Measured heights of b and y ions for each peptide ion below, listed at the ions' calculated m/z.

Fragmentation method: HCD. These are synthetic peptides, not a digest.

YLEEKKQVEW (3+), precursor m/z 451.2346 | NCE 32
946.499[10] <y_7>
919.488[4] <b_7>
817.457[11] <y_6>
689.362[13] <y_5>
594.817[36] <y_9++>
574.303[3] <b_9++>
538.275[14] <y_8++>
473.753[8] <y_7++>
460.248[5] <b_7++>
409.232[6] <y_6++>
406.197[6] <b_3>
334.140[12] <y_2>
277.155[31] <b_2>
205.097[100] <y_1>

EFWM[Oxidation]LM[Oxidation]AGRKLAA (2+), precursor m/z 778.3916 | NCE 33
946.550[95] <y_9>
833.466[100] <y_8>
686.431[95] <y_7>
640.336[30] <y_11++>
615.394[68] <y_6>
547.296[32] <y_10++>
463.198[34] <b_3>
277.118[36] <b_2>
161.092[45] <y_2>

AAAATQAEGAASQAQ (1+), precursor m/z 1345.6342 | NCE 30
1000.469[32] <b_12>
842.400[89] <b_10>
771.363[60] <b_9>
714.342[49] <b_8>
632.300[45] <y_7>
585.299[92] <b_7>
514.262[100] <b_6>
504.241[33] <y_5>
386.203[42] <b_5>
346.172[26] <y_3>
285.156[41] <b_4>
218.114[41] <y_2>
214.119[27] <b_3>
143.081[17] <b_2>

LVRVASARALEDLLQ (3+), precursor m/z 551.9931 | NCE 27
754.451[100] <b_14++>
697.909[55] <b_13++>
697.436[1] <b_7>
641.367[26] <b_12++>
583.854[2] <b_11++>
519.333[1] <b_10++>
462.791[1] <b_9++>
427.272[1] <b_8++>
373.245[1] <y_3>
369.261[1] <b_3>
260.160[7] <y_2>
147.076[41] <y_1>

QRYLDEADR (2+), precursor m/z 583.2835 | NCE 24
991.448[64] <b_8>
881.400[16] <y_7>
876.421[3] <b_7>
805.384[17] <b_6>
676.341[89] <b_5>
605.253[4] <y_5>
519.254[4] <y_8++>
490.226[100] <y_4>
361.183[16] <y_3>
285.167[10] <b_2>
175.119[72] <y_1>

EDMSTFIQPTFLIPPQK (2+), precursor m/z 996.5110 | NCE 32
1428.825[2] <y_12>
1281.757[5] <y_11>
1168.672[6] <y_10>
1040.614[16] <y_9>
824.349[2] <b_7>
711.265[3] <b_6>
695.445[1] <y_6>
582.361[4] <y_5>
564.197[2] <b_5>
469.277[100] <y_4>
376.117[3] <b_3>
372.224[8] <y_3>
275.171[2] <y_2>
245.077[8] <b_2>
147.113[1] <y_1>

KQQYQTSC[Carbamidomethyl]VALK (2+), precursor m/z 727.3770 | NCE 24
1325.652[31] <y_11>
1307.641[38] <b_11>
1197.593[89] <y_10>
1194.557[44] <b_10>
1123.520[21] <b_9>
1069.535[60] <y_9>
1024.452[12] <b_8>
906.471[34] <y_8>
778.413[46] <y_7>
777.389[13] <b_6>
677.365[34] <y_6>
676.341[14] <b_5>
663.330[100] <y_11++>
654.324[89] <b_11++>
599.300[5] <y_10++>
597.782[31] <b_10++>
590.333[4] <y_5>
562.264[16] <b_9++>
548.283[20] <b_4>
430.302[10] <y_4>
385.219[21] <b_3>
331.234[37] <y_3>
260.197[37] <y_2>
257.161[21] <b_2>
147.113[42] <y_1>

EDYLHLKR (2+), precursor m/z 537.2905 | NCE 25
944.531[2] <y_7>
899.462[7] <b_7>
829.504[11] <y_6>
771.367[9] <b_6>
666.441[21] <y_5>
658.283[9] <b_5>
553.357[55] <y_4>
521.224[3] <b_4>
472.769[23] <y_7++>
416.298[24] <y_3>
415.256[100] <y_6++>
408.140[20] <b_3>
333.724[9] <y_5++>
303.214[13] <y_2>
277.182[12] <y_4++>
245.077[13] <b_2>
175.119[23] <y_1>

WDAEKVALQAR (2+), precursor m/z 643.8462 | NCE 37
1100.606[19] <y_10>
985.579[28] <y_9>
914.542[24] <y_8>
913.478[1] <b_8>
800.394[1] <b_7>
785.499[51] <y_7>
729.357[4] <b_6>
657.404[100] <y_6>
630.288[1] <b_5>
558.336[89] <y_5>
550.807[13] <y_10++>
502.193[6] <b_4>
493.293[8] <y_9++>
487.299[21] <y_4>
457.775[2] <y_8++>
393.253[10] <y_7++>
374.215[10] <y_3>
373.151[18] <b_3>
302.114[34] <b_2>
246.156[6] <y_2>
175.119[15] <y_1>